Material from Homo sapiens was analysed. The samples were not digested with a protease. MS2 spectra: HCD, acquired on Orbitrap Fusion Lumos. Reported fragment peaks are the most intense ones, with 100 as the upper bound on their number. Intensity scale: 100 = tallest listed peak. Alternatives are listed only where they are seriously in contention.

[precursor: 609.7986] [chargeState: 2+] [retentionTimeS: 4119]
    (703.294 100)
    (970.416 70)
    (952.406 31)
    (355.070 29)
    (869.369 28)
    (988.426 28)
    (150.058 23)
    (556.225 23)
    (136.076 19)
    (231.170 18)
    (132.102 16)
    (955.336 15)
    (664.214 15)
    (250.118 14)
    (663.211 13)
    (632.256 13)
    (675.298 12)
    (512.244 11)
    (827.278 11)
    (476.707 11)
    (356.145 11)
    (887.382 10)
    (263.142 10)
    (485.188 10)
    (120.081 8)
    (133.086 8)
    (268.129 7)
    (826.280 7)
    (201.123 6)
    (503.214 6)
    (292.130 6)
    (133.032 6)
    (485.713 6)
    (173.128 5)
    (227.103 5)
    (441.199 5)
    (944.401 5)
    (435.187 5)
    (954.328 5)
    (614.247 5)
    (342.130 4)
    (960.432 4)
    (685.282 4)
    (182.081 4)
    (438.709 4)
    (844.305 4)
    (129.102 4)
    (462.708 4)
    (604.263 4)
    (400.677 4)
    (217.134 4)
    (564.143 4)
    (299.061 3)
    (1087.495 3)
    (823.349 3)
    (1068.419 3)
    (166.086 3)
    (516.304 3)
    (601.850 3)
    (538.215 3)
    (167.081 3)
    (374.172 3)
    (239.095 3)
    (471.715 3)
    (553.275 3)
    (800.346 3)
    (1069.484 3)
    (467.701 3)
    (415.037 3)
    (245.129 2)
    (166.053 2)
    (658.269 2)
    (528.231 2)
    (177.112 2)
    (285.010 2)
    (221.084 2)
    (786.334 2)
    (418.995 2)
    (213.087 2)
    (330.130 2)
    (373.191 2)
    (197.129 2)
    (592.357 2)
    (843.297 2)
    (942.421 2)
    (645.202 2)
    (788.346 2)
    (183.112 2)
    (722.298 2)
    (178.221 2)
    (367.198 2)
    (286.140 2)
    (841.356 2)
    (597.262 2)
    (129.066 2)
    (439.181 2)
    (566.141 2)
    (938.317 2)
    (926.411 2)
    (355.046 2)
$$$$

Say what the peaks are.
132.102 is y1 +L, 231.170 is y2 +V, 516.304 is y5 +PST, 245.129 is b2 +FP, 374.172 is b3 +E, 503.214 is b4 +E, 632.256 is b5 +E, 703.294 is b6 +A, 800.346 is b7 +P, 887.382 is b8 +S, 988.426 is b9 +T, 1087.495 is b10 +V, 614.247 is b5-H2O, 685.282 is b6-H2O, 869.369 is b8-H2O, 970.416 is b9-H2O, 1069.484 is b10-H2O, 217.134 is a2, 604.263 is a5, 675.298 is a6, 960.432 is a9, 173.128 is int. TV-CO, 183.112 is int. TV-H2O, 201.123 is int. TV, 227.103 is int. PE, 268.129 is int. PST-H2O, 286.140 is int. PST, 330.130 is int. EEA, 356.145 is int. PEE, 485.188 is int. PEEE, 556.225 is int. PEEEA, 120.081 is immonium F

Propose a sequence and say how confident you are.
FPEEEAPSTVL - 95%

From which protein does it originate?
Dolichyl-diphosphooligosaccharide--protein glycosyltransferase subunit 2 (RPN2, P04844), residues 505 to 515.